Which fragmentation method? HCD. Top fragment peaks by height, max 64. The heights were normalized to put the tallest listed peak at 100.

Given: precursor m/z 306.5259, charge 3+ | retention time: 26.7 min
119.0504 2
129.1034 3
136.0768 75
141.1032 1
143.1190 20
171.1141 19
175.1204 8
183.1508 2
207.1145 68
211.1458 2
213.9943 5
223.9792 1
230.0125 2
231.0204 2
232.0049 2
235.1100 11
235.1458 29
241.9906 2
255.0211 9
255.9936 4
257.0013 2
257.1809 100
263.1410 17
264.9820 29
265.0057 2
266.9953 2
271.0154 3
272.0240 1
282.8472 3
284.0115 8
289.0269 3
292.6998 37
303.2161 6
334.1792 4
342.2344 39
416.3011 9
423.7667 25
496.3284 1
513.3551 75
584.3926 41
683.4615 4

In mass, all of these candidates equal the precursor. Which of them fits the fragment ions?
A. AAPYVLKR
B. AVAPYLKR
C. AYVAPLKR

(C)

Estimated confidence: 99%
Peak annotations: y1 175.1204, y2 303.2161, y3 416.3011, y4 513.3551, y4++ 257.1809, y5 584.3926, y5++ 292.6998, y6 683.4615, y6++ 342.2344, y7++ 423.7667, y7+++ 282.8472, b2 235.1100, b3 334.1792, y4-NH3 496.3284, a2 207.1145, int VA-CO 143.1190, int VA 171.1141, int PL-CO 183.1508, int PL 211.1458, int YV-CO 235.1458, int YV 263.1410, imm(Y) 136.0768